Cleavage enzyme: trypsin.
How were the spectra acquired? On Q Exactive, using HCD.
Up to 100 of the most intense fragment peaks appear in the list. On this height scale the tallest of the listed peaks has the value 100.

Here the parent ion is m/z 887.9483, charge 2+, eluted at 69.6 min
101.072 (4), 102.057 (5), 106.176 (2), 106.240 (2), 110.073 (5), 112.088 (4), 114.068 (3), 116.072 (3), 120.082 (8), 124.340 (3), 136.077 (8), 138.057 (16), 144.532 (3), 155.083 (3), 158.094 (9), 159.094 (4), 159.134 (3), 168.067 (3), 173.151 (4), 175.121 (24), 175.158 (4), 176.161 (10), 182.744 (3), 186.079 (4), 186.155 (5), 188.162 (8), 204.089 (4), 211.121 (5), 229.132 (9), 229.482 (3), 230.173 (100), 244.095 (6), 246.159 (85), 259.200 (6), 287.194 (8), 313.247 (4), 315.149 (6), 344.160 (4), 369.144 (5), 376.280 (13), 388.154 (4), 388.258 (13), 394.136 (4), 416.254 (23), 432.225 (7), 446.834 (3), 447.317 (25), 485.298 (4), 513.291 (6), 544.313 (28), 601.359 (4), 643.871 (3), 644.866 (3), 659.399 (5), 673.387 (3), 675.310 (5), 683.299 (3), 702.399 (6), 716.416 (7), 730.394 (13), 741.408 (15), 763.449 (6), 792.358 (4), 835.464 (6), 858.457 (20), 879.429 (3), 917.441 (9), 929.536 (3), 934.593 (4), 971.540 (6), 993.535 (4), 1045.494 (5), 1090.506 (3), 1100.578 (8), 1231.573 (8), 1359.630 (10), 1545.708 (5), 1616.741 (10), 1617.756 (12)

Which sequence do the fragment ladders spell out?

The precursor m/z of 887.9483 at charge 2+ translates to a neutral mass of 1773.882 Da.

y ladder (C-terminus first), start = water + proton (19.018):
y1 175.121: +156.103 = R
y2 246.159: +71.038 = A
y(n) 432.225: +186.066 = possibly W, or A + D, or E + G
y(n) 675.310: +243.085 = possibly D + Q, or E + N, or G + W
y(n) 917.441: +242.131 = possibly E + L/I
y(n) 1045.494: +128.053 = Q
y(n) 1231.573: +186.079 = W
y(n) 1359.630: +128.057 = Q
Going from the last y ion to the whole peptide (MH+): 415.26 = W with the terminal +229.16

Stepping through the b ions from the N-terminus, beginning from a proton (1.007):
b1 416.254: +415.247 = W with the terminal +229.16
b2 544.313: +128.059 = Q
b3 730.394: +186.081 = W
b4 858.457: +128.063 = Q
b5 971.540: +113.083 = L/I
b6 1100.578: +129.038 = E

Partial sequence: [TMT6plex]-WQWQLE<243.085><186.066>AR. L is written for L/I.

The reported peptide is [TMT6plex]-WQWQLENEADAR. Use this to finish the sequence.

Gap 243.085 -> NE (243.086)
Gap 186.066 -> AD (186.064)
Peptide mass: 1773.864 Da (calculated).

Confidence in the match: secure
Peak assignments: 101.072 is imm(Q), 102.057 is imm(E), 112.088 is imm(R-NH3), 158.094 is y1-NH3, 159.094 is imm(W), 175.121 is y1, 229.132 is y2-NH3, 230.173 is whole tag, 244.095 is internal-EN, 246.159 is y2, 315.149 is internal-QW, 344.160 is y3-NH3, 388.258 is a1, 416.254 is b1, 432.225 is y4, 544.313 is b2, 675.310 is y6, 702.399 is a3, 730.394 is b3, 858.457 is b4, 879.429 is p-NH3++, 917.441 is y8, 971.540 is b5, 1045.494 is y9, 1100.578 is b6, 1231.573 is y10, 1359.630 is y11